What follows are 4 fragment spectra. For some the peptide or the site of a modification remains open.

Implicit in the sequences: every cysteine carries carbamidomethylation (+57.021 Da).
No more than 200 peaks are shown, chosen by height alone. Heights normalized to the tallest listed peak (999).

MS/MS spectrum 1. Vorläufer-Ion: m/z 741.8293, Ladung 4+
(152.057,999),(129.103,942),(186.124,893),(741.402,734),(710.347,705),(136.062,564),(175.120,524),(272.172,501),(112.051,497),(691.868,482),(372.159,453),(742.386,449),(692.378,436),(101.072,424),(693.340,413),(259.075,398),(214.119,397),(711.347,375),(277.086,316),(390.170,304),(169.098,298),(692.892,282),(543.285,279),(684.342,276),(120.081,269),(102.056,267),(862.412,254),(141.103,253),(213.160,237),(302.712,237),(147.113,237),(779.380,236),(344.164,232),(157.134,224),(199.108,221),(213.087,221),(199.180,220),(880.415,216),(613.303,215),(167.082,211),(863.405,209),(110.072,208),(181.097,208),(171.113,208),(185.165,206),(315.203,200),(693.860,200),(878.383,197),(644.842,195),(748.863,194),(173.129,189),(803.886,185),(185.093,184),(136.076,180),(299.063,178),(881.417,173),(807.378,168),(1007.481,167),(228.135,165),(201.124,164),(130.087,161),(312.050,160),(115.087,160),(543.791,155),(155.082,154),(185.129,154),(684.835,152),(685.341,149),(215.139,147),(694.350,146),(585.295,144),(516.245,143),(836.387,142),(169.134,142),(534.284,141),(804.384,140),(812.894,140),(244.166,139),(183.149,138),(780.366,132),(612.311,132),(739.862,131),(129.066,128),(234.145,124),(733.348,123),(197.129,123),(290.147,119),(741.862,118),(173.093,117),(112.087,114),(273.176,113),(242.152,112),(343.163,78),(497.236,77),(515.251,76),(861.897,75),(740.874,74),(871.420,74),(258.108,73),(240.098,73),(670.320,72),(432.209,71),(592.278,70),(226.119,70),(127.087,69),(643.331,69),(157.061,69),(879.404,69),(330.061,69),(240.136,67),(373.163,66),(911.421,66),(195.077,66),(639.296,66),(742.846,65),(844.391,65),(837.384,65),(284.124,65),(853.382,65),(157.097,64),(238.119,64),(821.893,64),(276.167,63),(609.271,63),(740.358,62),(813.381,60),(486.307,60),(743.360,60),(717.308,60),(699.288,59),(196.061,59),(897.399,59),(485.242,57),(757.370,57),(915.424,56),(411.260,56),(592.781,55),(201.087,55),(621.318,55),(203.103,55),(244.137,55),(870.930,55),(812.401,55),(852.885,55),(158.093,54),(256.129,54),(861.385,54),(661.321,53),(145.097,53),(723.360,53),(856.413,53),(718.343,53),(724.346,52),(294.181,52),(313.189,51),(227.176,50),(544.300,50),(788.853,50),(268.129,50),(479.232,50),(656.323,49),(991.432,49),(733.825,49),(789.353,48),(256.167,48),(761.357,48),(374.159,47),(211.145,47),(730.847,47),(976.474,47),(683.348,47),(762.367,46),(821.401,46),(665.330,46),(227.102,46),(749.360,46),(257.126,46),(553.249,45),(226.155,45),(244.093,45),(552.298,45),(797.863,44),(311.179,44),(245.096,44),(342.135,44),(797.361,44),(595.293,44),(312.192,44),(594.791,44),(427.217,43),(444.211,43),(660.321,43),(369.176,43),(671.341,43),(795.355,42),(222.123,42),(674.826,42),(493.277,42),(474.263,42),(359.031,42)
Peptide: unknown

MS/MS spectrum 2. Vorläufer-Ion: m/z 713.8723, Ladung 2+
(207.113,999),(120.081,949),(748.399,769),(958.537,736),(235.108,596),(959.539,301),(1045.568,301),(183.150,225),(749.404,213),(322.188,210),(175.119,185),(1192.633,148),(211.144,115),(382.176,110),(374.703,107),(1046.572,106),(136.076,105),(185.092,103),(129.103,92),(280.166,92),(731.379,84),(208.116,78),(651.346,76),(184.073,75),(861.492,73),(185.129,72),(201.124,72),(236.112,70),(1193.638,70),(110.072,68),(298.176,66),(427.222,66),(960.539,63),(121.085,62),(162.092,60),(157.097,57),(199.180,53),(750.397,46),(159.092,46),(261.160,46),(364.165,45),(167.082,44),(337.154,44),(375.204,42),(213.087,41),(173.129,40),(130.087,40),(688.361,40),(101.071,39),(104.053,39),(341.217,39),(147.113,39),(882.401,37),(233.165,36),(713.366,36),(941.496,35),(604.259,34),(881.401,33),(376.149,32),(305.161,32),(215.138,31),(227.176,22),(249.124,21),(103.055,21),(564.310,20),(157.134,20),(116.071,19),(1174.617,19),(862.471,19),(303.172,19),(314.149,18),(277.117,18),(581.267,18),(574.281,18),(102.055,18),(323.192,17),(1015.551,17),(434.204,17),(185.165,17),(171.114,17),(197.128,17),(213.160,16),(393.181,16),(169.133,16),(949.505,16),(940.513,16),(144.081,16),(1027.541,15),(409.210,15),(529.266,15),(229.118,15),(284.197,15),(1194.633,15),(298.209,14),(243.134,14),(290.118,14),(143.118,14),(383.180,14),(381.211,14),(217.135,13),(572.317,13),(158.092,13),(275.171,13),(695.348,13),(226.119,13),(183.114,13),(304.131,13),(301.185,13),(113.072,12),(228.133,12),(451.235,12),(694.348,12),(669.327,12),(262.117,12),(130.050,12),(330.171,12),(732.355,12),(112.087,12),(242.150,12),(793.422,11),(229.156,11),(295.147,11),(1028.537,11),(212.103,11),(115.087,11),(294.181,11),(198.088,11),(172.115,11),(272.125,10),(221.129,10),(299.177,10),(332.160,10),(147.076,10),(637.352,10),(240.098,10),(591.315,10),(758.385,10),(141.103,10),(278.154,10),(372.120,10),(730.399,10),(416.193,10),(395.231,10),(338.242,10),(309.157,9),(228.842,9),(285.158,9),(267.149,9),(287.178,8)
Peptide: SFFSPLPSLEFR
ID confidence: 0.99
Other possibilities: none close
Error: +0.6 ppm
Bond coverage: 9 of 11
Fragment assignments:
- 207.113: a2
- 120.081: immonium F
- 748.399: y6
- 958.537: y8
- 235.108: b2
- 959.539: y8 iso1
- 1045.568: y9
- 183.150: PL-CO internal
- 749.404: y6 iso1
- 322.188: y2
- 175.119: y1
- 1192.633: y10
- 211.144: PL internal
- 382.176: b3
- 374.703: y6^2
- 1046.572: y9 iso1
- 185.092: SP internal
- 280.166: SPL-H2O internal
- 731.379: y6-NH3
- 208.116: a2 iso1
- 651.346: y5
- 201.124: SL internal
- 236.112: b2 iso1
- 1193.638: y10 iso1
- 298.176: SPL internal
- 427.222: PSLE internal
- 960.539: y8 iso2
- 121.085: immonium F iso1
- 157.097: SP-CO internal
- 364.165: b3-H2O
- 167.082: SP-H2O internal
- 375.204: y6^2 iso1
- 173.129: SL-CO internal
- 305.161: y2-NH3
- 215.138: LE-CO internal
- 249.124: EF-CO internal
- 564.310: y4
- 1174.617: y10-H2O
- 314.149: FSP-H2O internal
- 277.117: EF internal
- 102.055: immonium E
- 323.192: y2 iso1
- 434.204: y3-NH3
- 1194.633: y10 iso2
- 243.134: LE internal
- 383.180: b3 iso1
- 158.092: y1-NH3
- 183.114: SL-H2O internal
- 451.235: y3
- 112.087: immonium R-NH3
- 299.177: SPL internal iso1
- 332.160: FSP internal
- 637.352: PLPSLE internal
- 758.385: b7-H2O
- 395.231: SPLP internal

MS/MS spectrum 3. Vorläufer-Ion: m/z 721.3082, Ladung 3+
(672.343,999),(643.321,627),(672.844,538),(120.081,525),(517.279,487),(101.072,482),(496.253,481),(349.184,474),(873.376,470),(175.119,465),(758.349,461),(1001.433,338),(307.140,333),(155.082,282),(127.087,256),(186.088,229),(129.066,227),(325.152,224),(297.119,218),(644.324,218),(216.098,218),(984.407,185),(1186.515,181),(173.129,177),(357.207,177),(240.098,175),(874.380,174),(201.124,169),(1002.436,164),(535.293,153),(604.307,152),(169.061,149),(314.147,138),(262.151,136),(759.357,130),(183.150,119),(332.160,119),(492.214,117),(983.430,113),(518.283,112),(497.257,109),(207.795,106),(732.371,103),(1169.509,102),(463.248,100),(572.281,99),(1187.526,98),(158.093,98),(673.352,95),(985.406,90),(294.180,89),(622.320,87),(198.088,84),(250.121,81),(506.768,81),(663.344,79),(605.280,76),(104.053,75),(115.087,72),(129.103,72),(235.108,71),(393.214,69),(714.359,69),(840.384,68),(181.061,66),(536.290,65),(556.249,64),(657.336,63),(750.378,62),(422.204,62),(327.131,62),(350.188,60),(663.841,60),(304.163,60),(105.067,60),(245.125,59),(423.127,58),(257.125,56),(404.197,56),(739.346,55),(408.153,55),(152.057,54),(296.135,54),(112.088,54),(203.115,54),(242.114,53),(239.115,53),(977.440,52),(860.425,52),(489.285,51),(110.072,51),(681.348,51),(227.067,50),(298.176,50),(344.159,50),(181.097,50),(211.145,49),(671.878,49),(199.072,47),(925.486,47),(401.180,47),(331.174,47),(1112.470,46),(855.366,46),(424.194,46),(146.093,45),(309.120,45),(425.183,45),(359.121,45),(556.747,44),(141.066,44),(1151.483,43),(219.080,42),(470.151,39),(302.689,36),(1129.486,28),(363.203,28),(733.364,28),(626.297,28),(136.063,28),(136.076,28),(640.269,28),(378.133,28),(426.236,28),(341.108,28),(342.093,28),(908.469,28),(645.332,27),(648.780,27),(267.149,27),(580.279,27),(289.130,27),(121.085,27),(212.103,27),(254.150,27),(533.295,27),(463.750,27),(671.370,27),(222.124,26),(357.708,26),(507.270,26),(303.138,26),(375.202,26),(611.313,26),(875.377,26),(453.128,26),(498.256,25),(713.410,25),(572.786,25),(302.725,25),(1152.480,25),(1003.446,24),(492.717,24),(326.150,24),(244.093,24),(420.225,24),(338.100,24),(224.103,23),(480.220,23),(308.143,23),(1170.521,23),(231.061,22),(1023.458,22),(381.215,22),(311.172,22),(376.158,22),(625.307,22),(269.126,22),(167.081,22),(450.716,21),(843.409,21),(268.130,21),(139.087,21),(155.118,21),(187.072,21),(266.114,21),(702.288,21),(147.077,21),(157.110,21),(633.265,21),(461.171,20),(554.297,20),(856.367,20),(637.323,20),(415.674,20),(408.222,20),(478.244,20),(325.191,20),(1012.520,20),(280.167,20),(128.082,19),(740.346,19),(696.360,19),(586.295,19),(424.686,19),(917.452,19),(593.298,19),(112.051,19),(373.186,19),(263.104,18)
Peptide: GPST(ph)PLSQQGQQDDFFSSR
ID confidence: 0.85
Other possibilities: GPS(ph)TPLSQQGQQDDFFSSR 0.10
Error: -4.0 ppm
Bond coverage: 14 of 18
Fragment assignments, taking the likeliest candidate:
- 643.321: y5
- 120.081: immonium F
- 101.072: immonium Q
- 496.253: y4
- 349.184: y3
- 873.376: y7
- 175.119: y1
- 758.349: y6
- 1001.433: y8
- 155.082: b2
- 127.087: a2
- 186.088: QG internal
- 325.152: b4-H3PO4
- 644.324: y5 iso1
- 216.098: SQ internal
- 984.407: y8-NH3
- 1186.515: y10
- 173.129: LS-CO internal
- 874.380: y7 iso1
- 201.124: LS internal
- 1002.436: y8 iso1
- 535.293: b6-H3PO4
- 314.147: QQG internal
- 262.151: y2
- 759.357: y6 iso1
- 183.150: PL-CO internal
- 332.160: y3-NH3
- 492.214: y8-H2O^2
- 983.430: y8-H2O
- 497.257: y4 iso1
- 1187.526: y10 iso1
- 158.093: y1-NH3
- 985.406: y8-NH3 iso1
- 622.320: b7-H3PO4
- 198.088: SQ-H2O internal
- 235.108: FS internal
- 556.249: y9-H2O^2
- 750.378: b8-H3PO4
- 422.204: b5-H3PO4
- 350.188: y3 iso1
- 245.125: y2-NH3
- 423.127: b4
- 257.125: QQ internal
- 112.088: immonium R-NH3
- 242.114: b3
- 298.176: PLS internal
- 344.159: SQQ internal
- 211.145: PL internal
- 401.180: SQQG internal
- 331.174: y3-H2O
- 1112.470: y9-NH3
- 855.366: y7-H2O
- 359.121: QDD internal
- 556.747: y9-H2O^2 iso1
- 1129.486: y9
- 626.297: y5-NH3
- 378.133: DDF internal
- 426.236: PLSQ internal
- 645.332: y5 iso2
- 648.780: y11-H2O^2
- 121.085: immonium F iso1
- 611.313: PLSQQG internal
- 875.377: y7 iso2
- 498.256: y4 iso2
- 1003.446: y8 iso2
- 492.717: y8-H2O^2 iso1
- 244.093: QD internal
- 224.103: b3-H2O
- 231.061: DD internal
- 625.307: y5-H2O
- 702.288: b7-H2O
- 157.110: y1-H2O
- 633.265: b6
- 554.297: PLSQQ internal
- 856.367: y7-H2O iso1
- 478.244: y4-H2O
- 280.167: PLS-H2O internal
- 263.104: DF internal

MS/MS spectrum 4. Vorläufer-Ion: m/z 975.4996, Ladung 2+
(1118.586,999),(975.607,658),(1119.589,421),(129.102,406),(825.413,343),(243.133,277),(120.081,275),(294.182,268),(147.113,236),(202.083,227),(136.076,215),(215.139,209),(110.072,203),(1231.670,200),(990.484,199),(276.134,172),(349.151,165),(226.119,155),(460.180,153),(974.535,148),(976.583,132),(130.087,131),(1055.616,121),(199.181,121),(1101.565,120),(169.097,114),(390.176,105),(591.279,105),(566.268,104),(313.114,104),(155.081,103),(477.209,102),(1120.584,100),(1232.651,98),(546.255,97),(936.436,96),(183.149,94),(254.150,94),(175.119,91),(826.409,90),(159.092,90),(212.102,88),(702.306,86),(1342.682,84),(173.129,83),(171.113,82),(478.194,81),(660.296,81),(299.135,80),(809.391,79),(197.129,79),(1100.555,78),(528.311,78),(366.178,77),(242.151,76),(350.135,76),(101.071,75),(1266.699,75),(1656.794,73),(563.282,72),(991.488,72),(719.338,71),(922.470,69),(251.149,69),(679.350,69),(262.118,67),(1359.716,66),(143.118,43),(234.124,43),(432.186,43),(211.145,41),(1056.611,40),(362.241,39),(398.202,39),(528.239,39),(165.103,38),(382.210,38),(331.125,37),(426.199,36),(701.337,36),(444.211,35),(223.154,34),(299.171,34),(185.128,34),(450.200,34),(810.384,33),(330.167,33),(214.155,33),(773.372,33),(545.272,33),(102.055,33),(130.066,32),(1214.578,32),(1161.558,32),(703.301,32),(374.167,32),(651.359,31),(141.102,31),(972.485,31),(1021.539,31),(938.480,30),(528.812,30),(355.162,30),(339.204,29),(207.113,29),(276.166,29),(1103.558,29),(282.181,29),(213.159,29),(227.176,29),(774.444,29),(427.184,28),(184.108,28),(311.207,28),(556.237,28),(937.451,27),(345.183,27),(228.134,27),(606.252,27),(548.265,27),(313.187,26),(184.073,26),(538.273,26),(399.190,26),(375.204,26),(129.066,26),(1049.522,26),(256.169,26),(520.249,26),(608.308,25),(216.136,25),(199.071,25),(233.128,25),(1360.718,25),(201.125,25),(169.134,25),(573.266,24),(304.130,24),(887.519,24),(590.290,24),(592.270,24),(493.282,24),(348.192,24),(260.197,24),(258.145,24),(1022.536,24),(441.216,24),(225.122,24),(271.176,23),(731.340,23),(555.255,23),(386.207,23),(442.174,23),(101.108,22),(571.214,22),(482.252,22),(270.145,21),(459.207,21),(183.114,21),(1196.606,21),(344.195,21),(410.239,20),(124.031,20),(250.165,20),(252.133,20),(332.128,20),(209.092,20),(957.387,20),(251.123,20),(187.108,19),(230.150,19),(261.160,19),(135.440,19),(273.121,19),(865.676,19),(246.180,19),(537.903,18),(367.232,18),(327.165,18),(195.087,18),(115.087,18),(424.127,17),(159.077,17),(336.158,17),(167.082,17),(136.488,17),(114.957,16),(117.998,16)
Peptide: IESNFQIPVLRDEDFK
ID confidence: 0.99
Other possibilities: none close
Error: -2.5 ppm
Bond coverage: 10 of 15
Fragment assignments:
- 1118.586: y9
- 1119.589: y9 iso1
- 129.102: y1-H2O
- 243.133: b2
- 120.081: immonium F
- 294.182: y2
- 147.113: y1
- 215.139: a2
- 1231.670: y10
- 349.151: SNF internal
- 130.087: y1-NH3
- 1101.565: y9-NH3
- 390.176: NFQ internal
- 591.279: b5
- 313.114: ESN-H2O internal
- 477.209: SNFQ internal
- 1120.584: y9 iso2
- 702.306: b6-NH3
- 478.194: ESNF internal
- 101.071: immonium Q
- 563.282: a5
- 719.338: b6
- 922.470: y7
- 1359.716: y11
- 331.125: ESN internal
- 426.199: b4-H2O
- 444.211: b4
- 330.167: b3
- 102.055: immonium E
- 1021.539: y8
- 339.204: QIP internal
- 427.184: b4-NH3
- 1360.718: y11 iso1
- 573.266: b5-H2O
- 1022.536: y8 iso1
- 225.122: b2-H2O
- 101.108: immonium K

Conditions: The sample comes from Neurospora crassa. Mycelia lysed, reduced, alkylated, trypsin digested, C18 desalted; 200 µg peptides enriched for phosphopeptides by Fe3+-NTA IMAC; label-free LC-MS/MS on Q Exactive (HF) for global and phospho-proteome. Proteolysis was carried out with trypsin.